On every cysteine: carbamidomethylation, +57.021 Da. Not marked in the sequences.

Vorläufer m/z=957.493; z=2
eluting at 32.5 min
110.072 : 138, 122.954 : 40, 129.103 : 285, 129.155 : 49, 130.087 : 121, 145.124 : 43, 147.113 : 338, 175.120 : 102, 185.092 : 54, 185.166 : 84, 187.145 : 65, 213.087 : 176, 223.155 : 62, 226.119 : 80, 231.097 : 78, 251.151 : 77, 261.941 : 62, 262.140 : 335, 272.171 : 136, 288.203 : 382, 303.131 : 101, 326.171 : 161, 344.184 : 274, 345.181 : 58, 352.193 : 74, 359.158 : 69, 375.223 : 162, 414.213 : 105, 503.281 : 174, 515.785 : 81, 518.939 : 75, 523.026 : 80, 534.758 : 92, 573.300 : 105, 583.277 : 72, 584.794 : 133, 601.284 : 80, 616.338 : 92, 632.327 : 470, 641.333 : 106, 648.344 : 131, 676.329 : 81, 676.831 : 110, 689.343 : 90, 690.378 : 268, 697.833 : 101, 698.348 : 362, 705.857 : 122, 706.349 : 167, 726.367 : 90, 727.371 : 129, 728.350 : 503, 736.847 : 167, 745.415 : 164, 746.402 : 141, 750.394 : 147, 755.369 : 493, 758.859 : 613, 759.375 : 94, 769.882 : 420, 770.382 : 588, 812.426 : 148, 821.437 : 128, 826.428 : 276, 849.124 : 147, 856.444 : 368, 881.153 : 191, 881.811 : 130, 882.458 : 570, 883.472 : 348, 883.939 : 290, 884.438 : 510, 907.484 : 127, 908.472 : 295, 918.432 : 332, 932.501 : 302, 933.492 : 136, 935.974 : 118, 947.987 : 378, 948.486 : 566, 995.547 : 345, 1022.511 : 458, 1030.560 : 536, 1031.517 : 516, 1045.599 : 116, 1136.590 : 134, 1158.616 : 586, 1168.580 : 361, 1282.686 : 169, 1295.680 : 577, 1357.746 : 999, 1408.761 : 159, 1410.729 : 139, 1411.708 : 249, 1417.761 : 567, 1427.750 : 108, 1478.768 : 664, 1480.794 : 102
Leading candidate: TTSNTLHYIHIEQLDK picked at isotope +1
ID confidence: fairly high, 90%
Mods: none; Elemental formula: C84H133N23O28; Calculated mass: 1911.9690 Da; Matched intensity: 46%; Backbone bonds with an ion: 12 of 15; Protein: E3 ubiquitin-protein ligase HUWE1 (HUWE1, Q7Z6Z7); Location: 216-231; Residues whose order the peaks leave open: T1-S3, N4-T5
Ion assignments: 110.07 is immonium H, 129.10 is y1-H2O, 130.09 is y1-NH3, 147.11 is y1, 185.09 is b2-H2O, 262.14 is y2, 303.13 is internal TSN, 375.22 is y3, 414.21 is internal LHY, 503.28 is y4, 584.79 is b10^2+, 601.28 is b6-NH3, 632.33 is y5, 641.33 is b11^2+, 648.34 is y10^2+, 705.86 is b12^2+, 727.37 is a7, 745.42 is y6, 746.40 is y12-H2O^2+, 755.37 is b7, 769.88 is b13^2+, 770.38 is b13^2+ iso1, 812.43 is y13^2+, 826.43 is b14^2+, 882.46 is y7, 883.94 is b15^2+, 884.44 is b15^2+ iso1, 918.43 is b8, 947.99 is precursor-H2O^2+, 948.49 is precursor-NH3^2+, 995.55 is y8, 1031.52 is b9, 1158.62 is y9, 1168.58 is b10, 1295.68 is y10, 1408.76 is y11

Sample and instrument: Derived from Homo sapiens. Digested with trypsin. MS/MS fragmentation: HCD.